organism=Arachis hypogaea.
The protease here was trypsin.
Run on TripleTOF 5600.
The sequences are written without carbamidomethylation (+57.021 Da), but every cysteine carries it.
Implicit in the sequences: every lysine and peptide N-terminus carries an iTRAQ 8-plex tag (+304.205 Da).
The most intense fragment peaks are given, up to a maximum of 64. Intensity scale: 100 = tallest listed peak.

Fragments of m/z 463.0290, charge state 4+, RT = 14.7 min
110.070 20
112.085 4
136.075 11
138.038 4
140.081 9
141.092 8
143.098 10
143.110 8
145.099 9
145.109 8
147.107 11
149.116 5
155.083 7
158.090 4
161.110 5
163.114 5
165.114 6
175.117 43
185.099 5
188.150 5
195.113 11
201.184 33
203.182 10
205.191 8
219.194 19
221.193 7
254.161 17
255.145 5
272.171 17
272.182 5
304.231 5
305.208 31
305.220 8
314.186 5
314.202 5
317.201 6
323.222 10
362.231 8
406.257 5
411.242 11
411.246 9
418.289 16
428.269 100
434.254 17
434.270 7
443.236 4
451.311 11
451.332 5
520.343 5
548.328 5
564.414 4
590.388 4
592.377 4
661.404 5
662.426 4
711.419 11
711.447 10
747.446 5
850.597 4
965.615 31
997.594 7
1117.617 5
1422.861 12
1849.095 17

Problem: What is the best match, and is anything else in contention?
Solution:
* IKDIVEDPRR (firm)

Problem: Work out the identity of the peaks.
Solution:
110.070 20 ?
112.085 4 Imm-R-NH3
136.075 11 ?
138.038 4 ?
140.081 9 ?
141.092 8 ?
143.098 10 ?
143.110 8 ?
145.099 9 ?
145.109 8 ?
147.107 11 ?
149.116 5 ?
155.083 7 ?
158.090 4 y1-NH3
161.110 5 ?
163.114 5 ?
165.114 6 ?
175.117 43 y1
185.099 5 ?
188.150 5 ?
195.113 11 ?
201.184 33 ?
203.182 10 ?
205.191 8 ?
219.194 19 ?
221.193 7 ?
254.161 17 ?
255.145 5 ?
272.171 17 ?
272.182 5 ?
304.231 5 ?
305.208 31 whole tag
305.220 8 ?
314.186 5 y2-NH3
314.202 5 ?
317.201 6 ?
323.222 10 ?
362.231 8 ?
406.257 5 ?
411.242 11 ?
411.246 9 y3-NH3
418.289 16 b1
428.269 100 y3
434.254 17 ?
434.270 7 ?
443.236 4 ?
451.311 11 ?
451.332 5 ?
520.343 5 ?
548.328 5 ?
564.414 4 ?
590.388 4 ?
592.377 4 ?
661.404 5 ?
662.426 4 ?
711.419 11 b7^2+
711.447 10 ?
747.446 5 ?
850.597 4 ?
965.615 31 b3
997.594 7 ?
1117.617 5 ?
1422.861 12 ?
1849.095 17 precursor